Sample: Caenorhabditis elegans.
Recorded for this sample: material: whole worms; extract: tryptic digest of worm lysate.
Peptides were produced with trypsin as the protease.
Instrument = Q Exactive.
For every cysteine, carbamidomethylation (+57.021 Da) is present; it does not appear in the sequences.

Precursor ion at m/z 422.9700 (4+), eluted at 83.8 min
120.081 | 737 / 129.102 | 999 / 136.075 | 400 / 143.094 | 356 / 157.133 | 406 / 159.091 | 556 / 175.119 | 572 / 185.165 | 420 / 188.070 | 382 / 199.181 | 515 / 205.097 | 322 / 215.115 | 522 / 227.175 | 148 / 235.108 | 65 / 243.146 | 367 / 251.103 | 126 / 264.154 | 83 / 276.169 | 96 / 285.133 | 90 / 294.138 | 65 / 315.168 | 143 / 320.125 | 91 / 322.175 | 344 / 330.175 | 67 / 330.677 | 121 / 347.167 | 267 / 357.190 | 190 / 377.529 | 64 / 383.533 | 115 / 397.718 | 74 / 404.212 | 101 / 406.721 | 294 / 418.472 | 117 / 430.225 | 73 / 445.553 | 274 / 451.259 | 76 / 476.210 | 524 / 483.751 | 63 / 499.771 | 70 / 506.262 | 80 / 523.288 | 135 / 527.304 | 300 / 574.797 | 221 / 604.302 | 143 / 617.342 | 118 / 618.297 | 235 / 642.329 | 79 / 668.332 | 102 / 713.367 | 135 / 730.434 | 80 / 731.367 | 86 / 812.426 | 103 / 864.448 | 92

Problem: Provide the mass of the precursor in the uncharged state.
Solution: 1687.851 Da, from (m/z − 1.00728) × 4.

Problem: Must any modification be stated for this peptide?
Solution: Modifications to report: none.

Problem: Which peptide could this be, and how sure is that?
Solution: QLIADHFLFKEGDR
Match probability: 0.90
Next best: LADFGWSVVADHSKR picked at isotope +1 - 0.05

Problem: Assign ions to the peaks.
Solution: 120.08 is immonium F, 175.12 is y1, 294.14 is y5-NH3 2+, 315.17 is internal KEG, 330.68 is b6-H2O 2+, 347.17 is y3, 383.53 is y9 3+, 404.21 is b7-H2O 2+, 418.47 is precursor-H2O 4+, 445.55 is y11 3+, 476.21 is y4, 506.26 is y8 2+, 523.29 is b5-H2O, 574.80 is y9 2+, 604.30 is y5, 864.45 is y7

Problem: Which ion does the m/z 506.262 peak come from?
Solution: Ion y8 2+ is the peak at m/z 506.262: the last 8 residues (FLFKEGDR), charge 2+.

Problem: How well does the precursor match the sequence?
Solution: The mass error is -10.2 ppm, as the calculated m/z is 422.9743.

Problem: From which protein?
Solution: arginine kinase (CELE_F32B5.1, O01854), residues 251 to 264; it is shared, with other genes numbering 2.